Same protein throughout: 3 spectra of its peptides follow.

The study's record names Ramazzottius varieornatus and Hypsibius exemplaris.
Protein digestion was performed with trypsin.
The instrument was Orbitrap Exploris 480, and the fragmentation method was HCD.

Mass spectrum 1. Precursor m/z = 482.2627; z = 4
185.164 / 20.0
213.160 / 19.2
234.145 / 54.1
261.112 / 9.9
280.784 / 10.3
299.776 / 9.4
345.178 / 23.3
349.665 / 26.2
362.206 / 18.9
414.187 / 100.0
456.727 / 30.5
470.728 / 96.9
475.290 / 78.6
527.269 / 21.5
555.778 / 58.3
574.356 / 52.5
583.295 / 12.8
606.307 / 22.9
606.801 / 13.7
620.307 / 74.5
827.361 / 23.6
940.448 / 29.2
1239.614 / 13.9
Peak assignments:
- y2, 234.145
- y3, 362.206
- y4, 475.290
- y5, 574.356
- b5, 583.295
- b6 2+, 349.665
- b7, 827.361
- b7 2+, 414.187
- b8, 940.448
- b8 2+, 470.728
- b9 2+, 527.269
- b10 2+, 555.778
- b11, 1239.614
- b11 2+, 620.307
- y3-NH3, 345.178
- int(LV-CO), 185.164
- int(LV), 213.160
Suggested sequence: TRTSHDELLGELVLQSK
Match confidence: 0.99
Lower-ranked matches: n/a

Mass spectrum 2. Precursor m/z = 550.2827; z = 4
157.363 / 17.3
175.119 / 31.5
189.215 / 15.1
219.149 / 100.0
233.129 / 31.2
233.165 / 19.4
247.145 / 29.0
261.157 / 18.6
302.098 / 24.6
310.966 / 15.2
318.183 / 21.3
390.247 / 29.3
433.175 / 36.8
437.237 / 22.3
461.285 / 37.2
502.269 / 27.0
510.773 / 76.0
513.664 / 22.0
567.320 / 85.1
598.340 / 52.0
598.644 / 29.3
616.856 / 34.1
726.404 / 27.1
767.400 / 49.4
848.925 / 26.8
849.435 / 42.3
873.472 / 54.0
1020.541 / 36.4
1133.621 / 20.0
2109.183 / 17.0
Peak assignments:
- y1, 175.119
- y3, 390.247
- y4, 461.285
- y5, 598.340
- y6, 726.404
- y7, 873.472
- y7 2+, 437.237
- y8, 1020.541
- y8 2+, 510.773
- y9, 1133.621
- y9 2+, 567.320
- y10 2+, 616.856
- y13 2+, 767.400
- y14 2+, 848.925
- y15 3+, 598.644
- b2, 247.145
- b3, 318.183
- b5, 502.269
- a2, 219.149
- int(GDE), 302.098
- int(PYGD), 433.175
Suggested sequence: FVASPYGDEVLFFQHASKR
Match confidence: 0.99
Lower-ranked matches: n/a

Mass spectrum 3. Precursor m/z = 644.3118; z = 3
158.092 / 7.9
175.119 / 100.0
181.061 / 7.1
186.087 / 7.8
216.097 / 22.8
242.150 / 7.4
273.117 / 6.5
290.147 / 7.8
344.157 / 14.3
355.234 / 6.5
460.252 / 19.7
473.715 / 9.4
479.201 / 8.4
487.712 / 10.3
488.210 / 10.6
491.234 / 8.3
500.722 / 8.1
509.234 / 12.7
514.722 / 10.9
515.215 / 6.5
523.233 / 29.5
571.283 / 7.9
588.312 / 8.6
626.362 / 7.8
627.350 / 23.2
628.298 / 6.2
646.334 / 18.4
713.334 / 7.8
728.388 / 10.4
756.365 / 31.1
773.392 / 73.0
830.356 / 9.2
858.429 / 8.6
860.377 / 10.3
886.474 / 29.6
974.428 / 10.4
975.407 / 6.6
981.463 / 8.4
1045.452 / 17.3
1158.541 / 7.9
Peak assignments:
- y1, 175.119
- y2, 290.147
- y4, 460.252
- y5, 588.312
- y7, 773.392
- y8, 886.474
- y15 2+, 858.429
- b2, 216.097
- b6, 713.334
- b7, 860.377
- b8, 974.428
- b8 2+, 487.712
- b9, 1045.452
- b9 2+, 523.233
- b10, 1158.541
- y1-NH3, 158.092
- y2-NH3, 273.117
- y5-NH3, 571.283
- y6-NH3, 628.298
- y7-NH3, 756.365
- b8-NH3 2+, 479.201
- b9-NH3 2+, 514.722
- int(NA), 186.087
- int(LQ), 242.150
- b8 2+ 13C, 488.210
Suggested sequence: SQNFHVM(ox)NALQGQGLDR
Match confidence: 0.99
Lower-ranked matches: n/a

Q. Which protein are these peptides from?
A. Uncharacterized protein (RvY_06960, A0A1D1V3P4, Ramazzottius varieornatus).

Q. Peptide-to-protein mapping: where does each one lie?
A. SQNFHVMNALQGQGLDR (163-179), TRTSHDELLGELVLQSK (289-305), FVASPYGDEVLFFQHASKR (306-324).

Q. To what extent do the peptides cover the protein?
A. 53 of 327 amino acid residues (16%).